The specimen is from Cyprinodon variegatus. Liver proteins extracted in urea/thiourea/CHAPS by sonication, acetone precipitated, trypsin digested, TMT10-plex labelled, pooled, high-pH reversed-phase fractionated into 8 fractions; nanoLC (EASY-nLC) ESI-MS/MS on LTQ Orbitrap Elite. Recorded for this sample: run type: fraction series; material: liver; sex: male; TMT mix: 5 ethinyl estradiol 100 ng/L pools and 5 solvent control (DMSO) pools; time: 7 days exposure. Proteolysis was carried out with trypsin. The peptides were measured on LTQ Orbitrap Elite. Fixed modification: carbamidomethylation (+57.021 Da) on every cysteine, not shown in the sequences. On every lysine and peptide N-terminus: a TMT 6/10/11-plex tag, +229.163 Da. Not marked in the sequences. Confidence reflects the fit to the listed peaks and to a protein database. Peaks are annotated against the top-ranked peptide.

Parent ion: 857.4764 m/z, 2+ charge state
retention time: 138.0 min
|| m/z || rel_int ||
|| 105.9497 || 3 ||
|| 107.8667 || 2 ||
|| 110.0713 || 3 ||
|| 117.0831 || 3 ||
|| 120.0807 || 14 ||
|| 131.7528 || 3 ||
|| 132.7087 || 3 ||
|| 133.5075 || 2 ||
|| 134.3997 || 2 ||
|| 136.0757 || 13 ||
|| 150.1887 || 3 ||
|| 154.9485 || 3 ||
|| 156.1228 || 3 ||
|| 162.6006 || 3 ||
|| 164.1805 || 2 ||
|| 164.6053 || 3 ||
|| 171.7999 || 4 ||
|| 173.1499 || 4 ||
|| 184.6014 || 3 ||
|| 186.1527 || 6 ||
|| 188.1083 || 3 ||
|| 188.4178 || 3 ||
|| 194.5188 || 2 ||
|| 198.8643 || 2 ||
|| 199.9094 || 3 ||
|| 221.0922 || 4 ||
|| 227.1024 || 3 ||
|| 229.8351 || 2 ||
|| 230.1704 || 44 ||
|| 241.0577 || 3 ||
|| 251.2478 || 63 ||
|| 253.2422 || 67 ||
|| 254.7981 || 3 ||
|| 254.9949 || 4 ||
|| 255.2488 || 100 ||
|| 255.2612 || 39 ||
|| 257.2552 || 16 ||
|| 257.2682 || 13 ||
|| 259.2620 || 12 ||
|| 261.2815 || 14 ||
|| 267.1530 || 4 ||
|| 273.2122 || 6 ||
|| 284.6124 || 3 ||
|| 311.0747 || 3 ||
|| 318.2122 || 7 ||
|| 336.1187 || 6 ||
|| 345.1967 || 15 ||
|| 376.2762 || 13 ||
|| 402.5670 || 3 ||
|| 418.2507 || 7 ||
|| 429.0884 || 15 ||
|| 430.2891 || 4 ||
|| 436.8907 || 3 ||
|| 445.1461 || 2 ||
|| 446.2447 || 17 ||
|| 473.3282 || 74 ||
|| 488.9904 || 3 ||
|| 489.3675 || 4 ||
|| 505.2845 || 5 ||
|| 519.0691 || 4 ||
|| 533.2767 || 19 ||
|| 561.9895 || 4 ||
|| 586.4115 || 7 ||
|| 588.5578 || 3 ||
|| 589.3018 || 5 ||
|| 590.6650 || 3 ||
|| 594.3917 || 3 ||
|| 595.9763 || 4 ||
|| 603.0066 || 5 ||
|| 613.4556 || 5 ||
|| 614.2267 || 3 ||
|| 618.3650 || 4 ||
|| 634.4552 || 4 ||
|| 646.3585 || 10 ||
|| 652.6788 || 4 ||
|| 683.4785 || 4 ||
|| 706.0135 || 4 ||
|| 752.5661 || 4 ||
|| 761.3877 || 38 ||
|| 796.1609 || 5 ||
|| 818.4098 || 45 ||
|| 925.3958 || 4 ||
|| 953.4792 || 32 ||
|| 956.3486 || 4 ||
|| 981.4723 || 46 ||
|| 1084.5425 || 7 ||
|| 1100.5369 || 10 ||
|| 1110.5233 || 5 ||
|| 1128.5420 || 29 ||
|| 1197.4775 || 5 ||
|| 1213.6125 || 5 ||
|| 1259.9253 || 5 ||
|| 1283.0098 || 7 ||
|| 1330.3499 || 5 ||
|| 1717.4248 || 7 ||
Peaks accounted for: y1 (376.2762), y2 (473.3282), y3 (586.4115), b1 (345.1967), b2 (446.2447), b3 (533.2767), b4 (646.3585), b5 (761.3877), b6 (818.4098), b7 (981.4723), b8 (1128.5420), b8-H2O (1110.5233), a2 (418.2507), a3 (505.2845), a4 (618.3650), a7 (953.4792), internal-N(deam)GY (336.1187), Imm-F (120.0807), Imm-Y (136.0757), intact tag (230.1704)
Assignment: DTSLN(deam)GYFIPK
How sure: confident
Next best: none
PTMs: deamidation on N5 | Elemental formula: C74[13C]8H126N14[15N]2O23 | Explained intensity: 43% | Neutral mass: 1712.938 Da | Order not shown by the fragments: none